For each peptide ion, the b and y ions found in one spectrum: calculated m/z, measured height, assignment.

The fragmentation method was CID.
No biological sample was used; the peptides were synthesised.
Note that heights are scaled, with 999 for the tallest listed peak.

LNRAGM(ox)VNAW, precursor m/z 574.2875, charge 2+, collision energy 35
205.10 340 (y1)
228.13 40 (b2)
276.13 290 (y2)
330.17 10 (b6++)
379.70 20 (b7++)
384.24 210 (b3)
390.18 120 (y3)
436.72 110 (b8++)
455.27 260 (b4)
460.72 120 (y8++)
472.24 999 (b9++)
489.25 130 (y4)
512.29 80 (b5)
517.75 30 (y9++)
636.28 20 (y5)
659.33 220 (b6)
693.30 50 (y6)
758.40 330 (b7)
764.34 110 (y7)
872.44 370 (b8)
920.44 70 (y8)
943.48 649 (b9)

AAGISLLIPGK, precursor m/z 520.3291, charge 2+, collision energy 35
200.10 30 (b3)
204.13 30 (y2)
301.19 999 (y3)
313.19 160 (b4)
400.22 40 (b5)
414.27 480 (y4)
449.29 30 (y9++)
484.81 20 (y10++)
513.30 70 (b6)
527.36 70 (y5)
626.39 390 (b7)
640.44 90 (y6)
727.47 529 (y7)
739.47 789 (b8)
836.52 10 (b9)
840.56 10 (y8)
897.58 110 (y9)

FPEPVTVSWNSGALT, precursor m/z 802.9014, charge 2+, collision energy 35
233.15 13 (y2)
374.17 39 (b3)
448.24 26 (y5)
562.28 52 (y6)
570.29 298 (b5)
671.34 78 (b6)
748.36 78 (y7)
770.41 999 (b7)
835.39 532 (y8)
857.44 91 (b8)
934.46 26 (y9)
1035.51 285 (y10)
1043.52 104 (b9)
1157.56 52 (b10)
1231.63 13 (y12)
1244.59 39 (b11)
1301.62 26 (b12)
1372.65 415 (b13)

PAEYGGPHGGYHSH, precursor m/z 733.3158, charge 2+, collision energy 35
243.11 80 (y2)
298.14 380 (b3)
380.17 320 (y3)
397.67 110 (y7++)
461.20 230 (b4)
462.20 120 (b10++)
503.22 30 (y10++)
518.22 60 (b5)
543.23 30 (y4)
575.25 150 (b6)
584.75 220 (y11++)
600.25 220 (y5)
612.27 240 (b12++)
649.27 569 (y12++)
655.78 639 (b13++)
657.27 629 (y6)
672.30 100 (b7)
684.79 999 (y13++)
794.33 120 (y7)
809.36 639 (b8)
866.38 270 (b9)
891.39 769 (y8)
923.40 130 (b10)
948.41 480 (y9)
1005.43 979 (y10)
1086.46 280 (b11)
1168.49 230 (y11)
1223.52 519 (b12)
1297.53 30 (y12)
1310.55 539 (b13)
1368.57 40 (y13)

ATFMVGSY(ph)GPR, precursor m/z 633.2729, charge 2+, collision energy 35
272.17 60 (y2)
320.16 50 (b3)
329.19 220 (y3)
330.13 20 (y5++)
358.64 20 (y6++)
451.20 140 (b4)
473.70 30 (y8++)
547.23 270 (y9++)
550.27 390 (b5)
572.22 100 (y4)
597.75 30 (y10++)
607.29 80 (b6)
659.25 130 (y5)
694.32 40 (b7)
716.28 999 (y6)
815.34 290 (y7)
937.35 170 (b8)
946.39 120 (y8)
994.37 80 (b9)
1093.45 20 (y9)